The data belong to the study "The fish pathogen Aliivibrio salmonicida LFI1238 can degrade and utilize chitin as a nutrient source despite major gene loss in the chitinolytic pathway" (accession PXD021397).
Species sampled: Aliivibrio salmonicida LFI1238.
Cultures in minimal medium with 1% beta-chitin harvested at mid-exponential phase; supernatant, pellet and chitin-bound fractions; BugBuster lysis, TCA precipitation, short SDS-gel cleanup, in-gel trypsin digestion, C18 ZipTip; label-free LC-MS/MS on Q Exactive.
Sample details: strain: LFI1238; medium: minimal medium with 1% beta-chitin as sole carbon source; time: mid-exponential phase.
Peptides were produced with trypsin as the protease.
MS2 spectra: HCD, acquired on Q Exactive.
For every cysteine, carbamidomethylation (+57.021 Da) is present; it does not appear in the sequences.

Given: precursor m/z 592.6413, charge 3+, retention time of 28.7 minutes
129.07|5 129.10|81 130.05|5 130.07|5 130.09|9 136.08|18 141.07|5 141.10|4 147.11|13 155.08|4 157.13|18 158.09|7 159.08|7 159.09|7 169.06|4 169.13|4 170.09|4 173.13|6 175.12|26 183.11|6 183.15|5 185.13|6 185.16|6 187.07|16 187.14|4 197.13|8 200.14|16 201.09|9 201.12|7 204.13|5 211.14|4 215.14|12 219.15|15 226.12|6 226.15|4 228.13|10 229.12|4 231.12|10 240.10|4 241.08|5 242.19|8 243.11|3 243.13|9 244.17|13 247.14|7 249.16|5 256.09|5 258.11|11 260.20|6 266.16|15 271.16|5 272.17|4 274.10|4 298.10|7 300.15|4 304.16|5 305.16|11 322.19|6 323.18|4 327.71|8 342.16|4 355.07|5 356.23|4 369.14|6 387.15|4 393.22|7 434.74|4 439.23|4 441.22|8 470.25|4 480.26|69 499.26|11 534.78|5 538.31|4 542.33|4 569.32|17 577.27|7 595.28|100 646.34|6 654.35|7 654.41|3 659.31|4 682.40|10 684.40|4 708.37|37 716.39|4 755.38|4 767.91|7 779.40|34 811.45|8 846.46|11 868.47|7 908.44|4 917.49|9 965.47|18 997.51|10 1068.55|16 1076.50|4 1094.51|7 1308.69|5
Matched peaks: 141.07 [SA-18 internal], 157.13 [AI-28 internal], 158.09 [y1-17], 159.08 [SA internal], 169.06 [EG-18 internal], 175.12 [y1], 185.13 [AI internal], 187.07 [EG internal], 201.09 [EA internal], 201.12 [ID-28 internal], 215.14 [IE-28 internal], 219.15 [FV-28 internal], 229.12 [ID internal], 240.10 [GEA-18 internal], 243.13 [IE internal], 247.14 [FV internal], 256.09 [DSA-18 internal], 258.11 [GEA internal], 266.16 [b2], 274.10 [DSA internal], 300.15 [IEG internal], 304.16 [GFV internal], 305.16 [y2-17], 322.19 [y2], 323.18 [b3], 342.16 [HGF internal], 387.15 [EGEA internal], 393.22 [y3], 434.74 [b8^2+], 441.22 [HGFV internal], 470.25 [b4], 480.26 [y4], 499.26 [b9^2+], 534.78 [b10^2+], 569.32 [b5], 577.27 [y5-18], 595.28 [y5], 654.41 [a6], 682.40 [b6], 708.37 [y6], 779.40 [y7], 811.45 [b7], 868.47 [b8], 908.44 [y8], 965.47 [y9], 997.51 [b9], 1068.55 [b10], 1076.50 [y10-18], 1094.51 [y10]
Assignment: KHGFVIEGEAIDSAFR
ID confidence: very high
Elemental formula: C80H122N22O24
Monoisotopic mass: 1774.9002 Da
Precursor mass error: +1.0 ppm
Intensity explained: 61%
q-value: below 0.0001
Organism: Aliivibrio salmonicida
Neutral mass: 1774.902 Da
Order taken from the database: K1-H2
Further peaks fit a co-eluting peptide: LKNIFDKASIEEQLK/3 at m/z 592.67, with 147.11 [y1], 242.19 [b2], 260.20 [y2], 356.23 [b3], 646.34 [y5], 846.46 [y7], 917.49 [y8]